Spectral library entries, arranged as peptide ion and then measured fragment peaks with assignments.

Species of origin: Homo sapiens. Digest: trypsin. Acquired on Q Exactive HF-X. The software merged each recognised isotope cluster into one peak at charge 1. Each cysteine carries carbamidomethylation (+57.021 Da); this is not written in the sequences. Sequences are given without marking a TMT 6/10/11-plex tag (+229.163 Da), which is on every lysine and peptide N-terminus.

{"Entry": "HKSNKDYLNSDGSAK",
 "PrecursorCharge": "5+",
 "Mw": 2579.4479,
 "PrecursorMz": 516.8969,
 "mass_to_charge": [101.071, 102.055, 110.072, 120.081, 136.076, 141.103, 145.061, 155.126, 156.124, 158.137, 159.077, 171.150, 173.150, 175.120, 176.160, 214.717, 230.171, 274.188, 313.244, 330.271, 376.277, 386.261, 447.314, 463.309, 487.309, 505.320, 564.357, 573.358, 585.573, 585.773, 586.373, 588.976, 589.177, 589.377, 589.578, 589.779, 589.979, 591.369, 724.489, 728.407, 744.515, 772.511, 789.537, 835.401, 862.580, 866.601, 884.611, 912.606, 957.627, 976.622, 1011.677, 1021.660, 1028.701, 1036.598, 1047.660, 1056.698, 1067.689, 1096.690, 1104.682, 1113.717, 1130.783, 1169.745, 1179.351, 1191.714, 1197.740, 1214.767, 1240.724, 1242.761, 1282.825, 1318.758, 1338.784, 1361.836, 1380.837, 1390.858, 1397.851, 1485.868, 1485.979, 1524.847, 1532.919, 1541.479, 1548.990, 1560.914, 1631.921, 1646.005, 1673.999, 1692.030, 1760.048, 1788.045, 1857.068, 1955.082, 1973.082, 1990.102, 2047.126, 2067.126, 2098.136, 2626.607, 2766.706, 2771.720, 2783.725, 2788.741],
 "i": [2, 5, 11, 19, 11, 6, 3, 4, 3, 3, 3, 5, 4, 11, 2, 3, 49, 7, 3, 3, 54, 3, 29, 4, 3, 5, 4, 4, 3, 4, 3, 3, 9, 17, 14, 14, 8, 9, 4, 2, 3, 6, 8, 5, 4, 4, 30, 6, 20, 11, 5, 5, 6, 4, 8, 5, 9, 5, 24, 5, 6, 6, 3, 33, 9, 17, 4, 23, 4, 4, 11, 7, 3, 5, 100, 4, 8, 7, 11, 6, 52, 36, 5, 16, 14, 3, 3, 22, 5, 3, 3, 10, 6, 2, 3, 3, 5, 3, 21, 22],
 "annotation": ["", "", "immonium H", "", "immonium Y", "", "", "", "", "", "", "", "", "", "", "", "whole tag", "", "", "", "y1", "", "y2", "", "", "", "", "y4-18", "", "", "", "", "", "", "", "", "", "y4", "b2", "", "", "", "", "", "", "", "", "", "", "", "", "", "", "", "", "", "", "", "", "", "", "", "", "", "", "", "", "", "b5", "", "", "", "b6-17", "", "b6", "", "", "", "a7", "", "", "b7", "", "a8", "b8", "", "a9", "b9", "b10-18", "", "b11-17", "b11", "b12", "", "", "", "", "", "", ""]}
Estimated probability: 99%

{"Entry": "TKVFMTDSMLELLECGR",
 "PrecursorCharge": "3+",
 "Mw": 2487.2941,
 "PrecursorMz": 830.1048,
 "mass_to_charge": [100.112, 101.071, 101.116, 102.055, 104.053, 110.072, 112.087, 115.087, 120.081, 133.043, 136.076, 143.118, 155.082, 155.126, 156.124, 158.093, 158.131, 158.137, 159.092, 169.134, 171.113, 173.150, 175.120, 175.157, 176.160, 181.098, 183.150, 186.154, 188.160, 197.129, 199.108, 199.181, 201.124, 211.145, 212.104, 213.088, 215.140, 217.083, 230.171, 232.141, 238.119, 243.135, 248.182, 256.130, 313.245, 315.260, 331.219, 341.219, 343.255, 356.219, 375.146, 376.277, 386.261, 392.172, 473.330, 490.322, 521.214, 632.329, 634.299, 668.419, 688.477, 745.415, 747.382, 759.552, 787.546, 876.428, 906.622, 934.616, 990.511, 1008.533, 1016.618, 1037.661, 1060.622, 1065.656, 1121.555, 1167.705, 1173.703, 1201.699, 1208.585, 1282.734, 1314.783, 1323.612, 1341.772, 1351.760, 1353.746, 1368.765, 1413.851, 1424.784, 1471.810, 1481.789, 1500.807, 1537.869, 1613.890, 1668.910, 1702.766, 1742.934, 1797.952, 2332.186, 2335.190, 2489.312],
 "i": [4, 6, 4, 10, 6, 31, 4, 3, 35, 5, 19, 3, 4, 4, 4, 6, 3, 4, 8, 4, 4, 8, 16, 3, 5, 3, 8, 5, 7, 4, 4, 3, 5, 6, 3, 3, 6, 4, 100, 3, 6, 8, 21, 6, 4, 4, 4, 4, 9, 3, 4, 23, 4, 12, 3, 4, 5, 5, 6, 5, 10, 3, 11, 12, 12, 9, 9, 22, 5, 3, 3, 5, 3, 10, 3, 4, 4, 13, 11, 41, 7, 3, 4, 6, 4, 29, 5, 9, 5, 5, 15, 5, 7, 4, 3, 11, 5, 11, 5, 22],
 "annotation": ["", "", "", "immonium E", "immonium M", "", "immonium R-17", "", "immonium F", "immonium C(cam)", "", "", "", "", "", "y1-17", "", "", "", "", "", "", "y1", "", "", "", "", "", "", "", "", "", "", "", "", "", "", "", "whole tag", "y2", "", "", "", "", "", "", "b1", "", "", "internal LEL", "y3-17", "", "", "y3", "", "", "y4", "", "y5", "", "b2", "", "y6", "a3", "b3", "y7", "a4", "b4", "", "", "", "a5", "", "b5", "", "", "", "", "", "", "", "", "", "", "", "b8", "", "", "", "b9-18", "", "", "", "", "", "", "", "", "", ""]}
Estimated probability: 99%

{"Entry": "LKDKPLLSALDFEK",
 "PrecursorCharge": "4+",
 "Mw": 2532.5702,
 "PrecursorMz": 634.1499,
 "mass_to_charge": [101.071, 102.055, 104.053, 110.071, 116.071, 120.081, 136.076, 155.126, 156.124, 157.134, 158.093, 159.077, 159.092, 173.129, 173.150, 175.119, 175.157, 176.160, 177.103, 183.113, 183.150, 186.153, 188.160, 201.124, 205.098, 211.145, 229.119, 230.171, 232.141, 235.108, 248.181, 249.124, 263.104, 288.204, 313.244, 315.260, 330.271, 343.255, 376.277, 386.262, 458.282, 463.309, 469.236, 470.310, 487.309, 489.361, 505.320, 564.357, 567.347, 595.342, 652.388, 658.416, 660.422, 672.406, 749.403, 761.389, 767.416, 815.541, 880.500, 951.540, 1015.673, 1038.568, 1144.805, 1172.800, 1197.817, 1206.740, 1225.695, 1227.818, 1249.733, 1269.854, 1296.733, 1340.902, 1345.807, 1354.942, 1382.938, 1415.816, 1426.932, 1452.032, 1468.026, 1496.023, 1499.976, 1539.063, 1555.059, 1565.043, 1583.055, 1598.923, 1608.087, 1626.095, 1636.078, 1654.092, 1719.049, 1725.077, 1739.178, 1767.178, 1813.940, 1882.203, 2268.449, 2376.459, 2378.465, 2515.574],
 "i": [3, 7, 4, 27, 4, 63, 35, 4, 4, 5, 4, 3, 3, 4, 6, 15, 3, 5, 8, 4, 3, 4, 4, 9, 3, 3, 8, 100, 14, 12, 12, 3, 3, 3, 4, 5, 5, 8, 66, 3, 9, 4, 3, 3, 10, 5, 44, 5, 4, 15, 36, 4, 4, 6, 3, 9, 35, 50, 9, 4, 4, 6, 5, 18, 5, 3, 5, 7, 3, 10, 4, 8, 5, 43, 53, 7, 8, 3, 19, 42, 3, 6, 23, 33, 76, 3, 4, 25, 8, 40, 4, 7, 3, 8, 3, 55, 3, 4, 9, 3],
 "annotation": ["", "immonium E", "", "", "", "immonium F", "", "", "", "", "", "internal SA", "", "internal LS-28", "", "", "", "", "", "internal LS-18", "internal PL-28", "", "", "internal LS", "", "internal PL", "internal LD", "whole tag", "", "internal DF-28", "", "", "internal DF", "", "", "a1", "", "b1", "y1", "", "", "", "", "", "y2-18", "", "y2", "", "", "", "y3", "", "", "", "y4-18", "", "y4", "b3", "y5", "y6", "", "y7", "a4", "b4", "", "", "", "", "", "b5", "", "", "", "a6", "b6", "", "", "", "a7", "b7", "", "", "a8", "b8-18", "b8", "", "", "a9", "b9-18", "b9", "y11", "", "a10", "b10", "", "b11", "", "", "", ""]}
Estimated probability: 99%

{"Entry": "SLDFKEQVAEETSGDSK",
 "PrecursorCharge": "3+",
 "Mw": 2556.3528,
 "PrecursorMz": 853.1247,
 "mass_to_charge": [101.071, 102.055, 104.053, 110.072, 120.081, 133.043, 136.076, 146.064, 155.126, 156.124, 158.137, 159.092, 173.150, 174.059, 175.120, 175.157, 176.160, 181.098, 186.154, 188.160, 189.088, 190.054, 199.072, 201.106, 201.124, 209.093, 226.119, 229.101, 230.171, 245.097, 248.182, 289.086, 289.208, 298.098, 313.246, 317.203, 330.272, 342.186, 347.103, 376.277, 386.262, 404.749, 430.288, 463.309, 473.294, 473.329, 489.362, 518.797, 545.315, 578.336, 601.352, 635.358, 680.431, 700.422, 702.401, 709.411, 722.391, 732.448, 780.495, 808.493, 817.428, 823.439, 833.027, 861.493, 952.482, 953.485, 962.539, 990.479, 1021.648, 1023.569, 1049.644, 1081.523, 1150.692, 1152.559, 1178.686, 1217.605, 1251.630, 1278.750, 1306.745, 1377.818, 1379.683, 1405.815, 1428.752, 1457.749, 1476.852, 1577.903, 1588.704, 1605.725, 1605.897, 1734.939, 1818.980, 1835.986, 2013.066, 2095.064, 2328.204, 2383.230, 2385.236, 2401.248, 2539.353, 2557.370],
 "i": [5, 3, 2, 19, 6, 2, 14, 4, 3, 2, 2, 3, 5, 4, 5, 4, 5, 3, 5, 4, 4, 9, 3, 3, 3, 2, 2, 3, 77, 2, 7, 2, 3, 3, 5, 8, 2, 2, 2, 21, 2, 2, 4, 44, 4, 2, 6, 2, 30, 2, 4, 8, 2, 2, 3, 2, 12, 5, 3, 6, 5, 13, 2, 5, 3, 4, 6, 6, 2, 2, 4, 8, 5, 13, 16, 2, 4, 17, 44, 14, 4, 22, 2, 5, 18, 3, 2, 4, 15, 13, 2, 4, 10, 8, 4, 8, 6, 54, 16, 100],
 "annotation": ["immonium Q", "immonium E", "", "", "immonium F", "", "", "", "", "", "", "", "", "", "", "", "", "", "", "", "", "", "", "", "", "", "", "", "whole tag", "", "", "", "a1", "", "", "b1", "", "", "", "y1", "", "", "b2", "y2", "", "", "", "", "b3", "y3", "", "y4", "", "", "", "", "y5", "", "", "", "", "y6", "", "", "y7", "", "", "", "a5", "", "b5", "y8", "a6", "y9", "b6", "", "y10", "a7", "b7", "a8", "y11", "b8", "", "", "b9", "a10", "", "", "b10", "b11", "", "b12", "y14", "b15", "", "", "", "", "", "prec"]}
Estimated probability: 99%

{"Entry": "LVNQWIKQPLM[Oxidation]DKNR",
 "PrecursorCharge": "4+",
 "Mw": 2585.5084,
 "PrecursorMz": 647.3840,
 "mass_to_charge": [101.071, 102.055, 110.072, 112.087, 120.081, 136.076, 155.082, 155.126, 156.124, 157.133, 158.093, 158.130, 158.137, 159.092, 173.150, 175.119, 176.160, 181.097, 183.113, 186.153, 188.160, 198.088, 201.124, 209.093, 216.098, 230.171, 248.182, 273.213, 313.244, 314.675, 315.260, 330.270, 343.255, 358.229, 376.277, 386.261, 400.231, 442.324, 447.314, 471.313, 471.351, 473.293, 486.325, 513.316, 531.289, 556.368, 560.398, 586.378, 586.388, 614.117, 614.372, 628.343, 655.399, 657.434, 684.426, 721.454, 737.052, 737.255, 749.443, 761.449, 791.406, 820.481, 825.484, 843.507, 844.487, 870.508, 874.442, 920.557, 970.529, 984.592, 1017.556, 1033.544, 1037.595, 1054.623, 1165.658, 1293.840, 1311.854, 1340.851, 1468.909, 1539.939, 1603.940, 1653.026, 1784.071, 1925.079, 1941.191, 2081.204, 2180.272, 2208.274, 2212.283, 2293.356, 2348.377, 2350.375, 2366.403, 2430.398, 2451.500, 2505.497, 2522.524, 2571.500, 2586.515, 3526.117],
 "i": [7, 3, 16, 3, 6, 31, 3, 4, 3, 3, 5, 3, 4, 22, 7, 26, 3, 3, 3, 4, 5, 4, 4, 3, 4, 93, 8, 4, 3, 4, 8, 3, 16, 11, 19, 5, 6, 13, 20, 12, 3, 11, 2, 8, 6, 13, 3, 14, 3, 5, 5, 23, 4, 4, 24, 3, 3, 4, 6, 5, 5, 4, 3, 3, 3, 13, 3, 3, 3, 3, 5, 7, 4, 21, 3, 5, 5, 15, 15, 7, 2, 4, 2, 2, 5, 5, 6, 4, 9, 7, 8, 17, 70, 8, 3, 14, 100, 3, 12, 3],
 "annotation": ["immonium Q", "", "", "immonium R-17", "", "", "", "", "", "", "y1-17", "", "", "immonium W", "", "y1", "", "", "", "", "", "", "", "", "", "whole tag", "", "", "", "", "a1", "", "b1", "", "", "", "", "b2", "", "", "", "", "", "", "", "b3", "", "", "", "", "", "", "", "", "b4", "", "", "", "", "y4", "", "", "", "", "y5-64", "b5", "", "", "", "", "", "", "", "y7-64", "", "", "", "b7", "b8", "y9-64", "y9", "y10-64", "", "", "", "y13-64", "y14-64", "", "", "", "", "", "", "", "", "", "", "", "prec", ""]}
Estimated probability: 99%

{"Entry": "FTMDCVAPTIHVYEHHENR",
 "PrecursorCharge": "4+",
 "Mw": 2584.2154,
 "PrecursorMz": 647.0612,
 "mass_to_charge": [101.071, 102.055, 104.053, 110.072, 120.081, 133.043, 133.061, 136.076, 147.113, 157.134, 171.113, 171.150, 172.072, 173.150, 175.119, 181.098, 187.072, 199.108, 199.145, 209.140, 215.103, 223.156, 230.171, 237.135, 240.098, 243.109, 245.077, 248.181, 251.151, 258.110, 285.157, 286.141, 289.162, 300.156, 314.172, 325.188, 353.183, 376.277, 377.239, 385.209, 418.206, 421.257, 449.252, 463.309, 478.288, 489.361, 555.265, 574.341, 581.327, 591.367, 609.328, 692.325, 704.453, 723.356, 724.355, 791.485, 792.487, 793.377, 821.368, 856.392, 884.386, 905.571, 935.539, 952.539, 963.534, 972.607, 984.431, 1001.600, 1042.629, 1048.624, 1076.619, 1081.580, 1083.501, 1087.634, 1115.646, 1152.660, 1180.650, 1189.704, 1200.717, 1218.759, 1220.558, 1231.680, 1271.754, 1281.729, 1295.678, 1360.723, 1385.797, 1424.720, 1442.821, 1455.841, 1488.781, 1524.787, 1531.745, 1552.779, 1555.905, 1571.817, 1635.817, 1699.816, 1741.969, 2585.411],
 "i": [16, 13, 9, 83, 13, 31, 8, 10, 7, 10, 12, 82, 10, 9, 23, 17, 11, 16, 31, 19, 10, 8, 100, 13, 29, 16, 8, 9, 17, 26, 10, 15, 18, 12, 36, 8, 17, 60, 14, 10, 9, 7, 12, 46, 34, 12, 21, 9, 31, 36, 26, 24, 29, 10, 68, 9, 25, 36, 9, 21, 41, 17, 14, 11, 37, 56, 49, 8, 9, 22, 40, 26, 45, 39, 19, 9, 30, 29, 20, 8, 40, 29, 18, 8, 40, 9, 10, 28, 42, 9, 28, 7, 8, 55, 14, 16, 41, 28, 16, 16],
 "annotation": ["", "immonium E", "immonium M", "immonium H", "immonium F", "immonium C(cam)", "", "immonium Y", "", "", "", "", "", "", "y1", "", "", "", "", "", "", "", "whole tag", "", "", "", "", "", "", "", "", "", "y2", "", "", "", "", "", "b1", "", "y3", "", "internal PTIH", "", "b2", "", "y4", "", "", "", "b3", "y5", "", "", "b4", "", "", "y13-17(2+)", "y6", "a5", "b5", "", "", "", "", "", "y7", "", "", "", "", "", "y8", "", "", "", "", "", "", "", "y9", "", "", "", "", "", "", "", "", "", "", "", "y12", "", "", "", "", "", "", ""]}
Estimated probability: 99%